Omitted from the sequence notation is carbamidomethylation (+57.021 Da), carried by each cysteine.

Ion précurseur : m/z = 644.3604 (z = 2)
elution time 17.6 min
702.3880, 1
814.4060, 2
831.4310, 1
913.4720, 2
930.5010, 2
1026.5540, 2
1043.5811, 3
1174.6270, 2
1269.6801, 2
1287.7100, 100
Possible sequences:
  LMLVEEELRR	90%
Modifications: none; Intensity explained: 98%; Backbone bonds with an ion: 5 of 9; Source protein: Ras/Rap GTPase-activating protein SynGAP (Syngap1, F6SEU4); Location: 1263-1272; Residues whose order the peaks leave open: E6-R10
Fragment assignments:
702.3880, 1 <y5>
814.4060, 2 <y6-17>
831.4310, 1 <y6>
913.4720, 2 <y7-17>
930.5010, 2 <y7>
1026.5540, 2 <y8-17>
1043.5811, 3 <y8>
1174.6270, 2 <y9>
1269.6801, 2 <n/a>
1287.7100, 100 <prec>

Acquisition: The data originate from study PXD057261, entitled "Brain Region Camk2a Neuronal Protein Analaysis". This one is from Mus musculus. Camk2a+ excitatory neurons in mice were labelled in vivo with a cell-type-specific BONCAT tool (mutant PheRS expressed under Camk2a-Cre), brain regions were dissected, and labelled nascent proteins were enriched and analysed by LC-MS. These runs compare cortex from a BONCAT transgenic mouse with a wild-type background control to identify labelled neuronal proteins. Brain tissue sonicated in urea/SDS lysis buffer, lipid and nucleic acid removal, pre-clearing, enrichment of azide-labelled proteins on DBCO agarose beads, digestion, desalting; nanoElute C18 25 cm, 32 min gradient, timsTOF Pro DDA-PASEF. Sample details: extract: BONCAT-labelled protein enrichment (DBCO beads). The proteins had been digested by trypsin. What were the spectra measured on? timsTOF Pro.